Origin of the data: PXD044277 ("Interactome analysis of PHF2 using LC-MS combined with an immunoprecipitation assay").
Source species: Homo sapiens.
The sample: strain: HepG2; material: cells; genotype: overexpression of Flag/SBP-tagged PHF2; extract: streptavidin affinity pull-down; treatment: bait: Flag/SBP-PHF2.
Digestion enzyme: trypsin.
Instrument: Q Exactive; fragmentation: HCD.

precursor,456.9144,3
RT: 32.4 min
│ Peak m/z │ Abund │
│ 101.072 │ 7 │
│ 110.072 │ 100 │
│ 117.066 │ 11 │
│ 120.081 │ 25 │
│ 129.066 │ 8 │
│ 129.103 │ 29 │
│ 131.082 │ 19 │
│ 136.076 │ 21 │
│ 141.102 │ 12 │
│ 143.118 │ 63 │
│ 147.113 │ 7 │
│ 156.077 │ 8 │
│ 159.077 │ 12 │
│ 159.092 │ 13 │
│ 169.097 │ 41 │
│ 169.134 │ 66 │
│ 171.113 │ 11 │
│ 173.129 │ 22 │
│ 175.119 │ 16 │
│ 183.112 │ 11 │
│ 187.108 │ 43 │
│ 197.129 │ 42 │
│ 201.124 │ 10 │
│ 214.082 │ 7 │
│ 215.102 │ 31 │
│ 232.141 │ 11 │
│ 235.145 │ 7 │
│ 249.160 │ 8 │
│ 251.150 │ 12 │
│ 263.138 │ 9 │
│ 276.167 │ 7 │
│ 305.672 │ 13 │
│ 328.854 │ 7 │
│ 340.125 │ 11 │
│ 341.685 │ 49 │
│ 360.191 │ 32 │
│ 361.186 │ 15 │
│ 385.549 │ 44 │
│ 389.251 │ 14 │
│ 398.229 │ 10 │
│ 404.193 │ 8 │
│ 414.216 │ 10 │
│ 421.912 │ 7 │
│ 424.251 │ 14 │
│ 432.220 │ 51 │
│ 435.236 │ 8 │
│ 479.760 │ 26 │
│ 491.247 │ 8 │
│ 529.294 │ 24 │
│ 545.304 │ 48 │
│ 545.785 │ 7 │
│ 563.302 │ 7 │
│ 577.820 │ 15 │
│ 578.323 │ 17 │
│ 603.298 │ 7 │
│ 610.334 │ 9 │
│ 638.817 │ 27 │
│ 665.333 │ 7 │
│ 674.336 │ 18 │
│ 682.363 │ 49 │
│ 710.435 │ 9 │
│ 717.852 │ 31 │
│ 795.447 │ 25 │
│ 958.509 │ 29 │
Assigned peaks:
- imm. H, 110.07
- int(PV-CO), 169.13
- y3, 432.22
- y5, 682.36
- y5^2, 341.69
- y4, 545.30
- y9^3, 385.55
- a2, 187.11
- int(PV), 197.13
- int(PVY), 360.19
- b2, 215.10
- y7, 958.51
- y7^2, 479.76
- y6, 795.45
- y8^2, 529.29
- imm. Y, 136.08
- y9^2 iso1, 578.32
- y1, 175.12
- y9^2, 577.82
- y2, 361.19
- int(IH), 251.15
- y6^2, 398.23
- int(YIH), 414.22
- int(VY), 263.14
- int(PVYIH), 610.33
- y5-NH3, 665.33
- int(VY-CO), 235.15
Sequence: VDPVYIHLAE[+57.0215]R (confidence 75%)
Precursor neutral mass: 1367.721 Da